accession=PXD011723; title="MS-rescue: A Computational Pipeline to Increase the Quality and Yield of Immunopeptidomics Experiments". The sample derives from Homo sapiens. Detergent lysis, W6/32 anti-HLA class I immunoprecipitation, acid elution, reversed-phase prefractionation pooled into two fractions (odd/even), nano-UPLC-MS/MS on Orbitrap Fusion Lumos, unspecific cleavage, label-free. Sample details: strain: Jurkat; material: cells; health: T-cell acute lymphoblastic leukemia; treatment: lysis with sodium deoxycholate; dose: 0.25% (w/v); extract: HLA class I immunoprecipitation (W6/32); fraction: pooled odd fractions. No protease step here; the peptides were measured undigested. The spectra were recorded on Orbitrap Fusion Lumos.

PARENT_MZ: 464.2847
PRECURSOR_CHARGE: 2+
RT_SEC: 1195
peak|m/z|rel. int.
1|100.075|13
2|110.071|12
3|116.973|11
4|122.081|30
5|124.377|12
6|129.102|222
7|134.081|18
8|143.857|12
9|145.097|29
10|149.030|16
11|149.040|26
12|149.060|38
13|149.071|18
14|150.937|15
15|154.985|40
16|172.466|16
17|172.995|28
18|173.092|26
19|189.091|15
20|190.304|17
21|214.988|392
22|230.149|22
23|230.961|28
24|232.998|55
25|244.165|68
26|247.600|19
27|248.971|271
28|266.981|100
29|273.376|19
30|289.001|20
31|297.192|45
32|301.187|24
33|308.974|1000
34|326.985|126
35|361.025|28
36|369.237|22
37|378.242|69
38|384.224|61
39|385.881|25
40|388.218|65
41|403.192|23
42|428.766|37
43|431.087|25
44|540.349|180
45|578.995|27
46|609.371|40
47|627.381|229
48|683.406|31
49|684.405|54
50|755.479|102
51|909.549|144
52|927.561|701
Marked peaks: 244.165 is y2 +PK | 540.349 is y5 +PAK | 627.381 is y6 +S | 755.479 is y7 +K | 378.242 is y7++ | 428.766 is y8++ +T | 173.092 is b2 +AT | 301.187 is b3 +K | 388.218 is b4 +S | 684.405 is b7 +PAK | 129.102 is y1-H2O | 609.371 is y6-H2O | 369.237 is y7-H2O++ | 145.097 is a2 | 927.561 is precursor | 297.192 is int PAK | 384.224 is int KSPA
Match: ATKSPAKPK
Est. probability: 99%
Alternative assignments: nothing close
Molecular formula: C41H74N12O12
Error: -0.1 ppm
Bonds covered: 5 of 8
Protein's organism: Homo sapiens
Observed mass: 926.555 Da